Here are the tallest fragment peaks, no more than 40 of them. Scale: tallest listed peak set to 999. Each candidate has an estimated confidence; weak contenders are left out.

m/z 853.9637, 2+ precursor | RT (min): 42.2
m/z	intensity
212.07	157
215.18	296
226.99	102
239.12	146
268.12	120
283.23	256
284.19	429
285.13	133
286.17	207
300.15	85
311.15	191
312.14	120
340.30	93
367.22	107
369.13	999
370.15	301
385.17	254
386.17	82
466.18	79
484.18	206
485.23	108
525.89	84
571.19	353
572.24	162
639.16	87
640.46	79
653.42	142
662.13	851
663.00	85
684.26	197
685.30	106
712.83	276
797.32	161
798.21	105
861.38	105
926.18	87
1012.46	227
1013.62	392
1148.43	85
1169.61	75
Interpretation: VALTPGGVSQLISN[Deamidated]GHR - highly likely, 95%
Mods: deamidation on N14; Chemical formula: C73H123N23O24; Monoisotopic mass: 1705.9111 Da; Precursor error: +1.0 ppm; Share of listed intensity explained: 62%; Bonds covered: 9 of 16; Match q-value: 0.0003; Residues the ladder does not order: V1-L3, P5-V8, S9-Q10, H16-R17
Fragment matches:
212.07	157	unknown
215.18	296	unknown
226.99	102	unknown
239.12	146	unknown
268.12	120	unknown
283.23	256	unknown
284.19	429	b3
285.13	133	unknown
286.17	207	unknown
300.15	85	unknown
311.15	191	unknown
312.14	120	y2
340.30	93	unknown
367.22	107	b4-H2O
369.13	999	y3
370.15	301	y3+i
385.17	254	b4
386.17	82	b4+i
466.18	79	y4-H2O
484.18	206	y4
485.23	108	unknown
525.89	84	unknown
571.19	353	y5
572.24	162	y5+i
639.16	87	unknown
640.46	79	unknown
653.42	142	unknown
662.13	851	y13²⁺
663.00	85	unknown
684.26	197	y6
685.30	106	y6+i
712.83	276	y14²⁺
797.32	161	y7
798.21	105	y7+i
861.38	105	unknown
926.18	87	unknown
1012.46	227	y9
1013.62	392	unknown
1148.43	85	unknown
1169.61	75	unknown

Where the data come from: The sample derives from Bacillus subtilis subsp. subtilis NCIB 3610 = ATCC 6051 = DSM 10. Conditions of this sample: strain: NCIB 3610; material: pellicle biofilm cells; time: 28 h. Digestion protease: trypsin. Ions fragmented via HCD. MS2 resolution: low (0.5 m/z tolerance).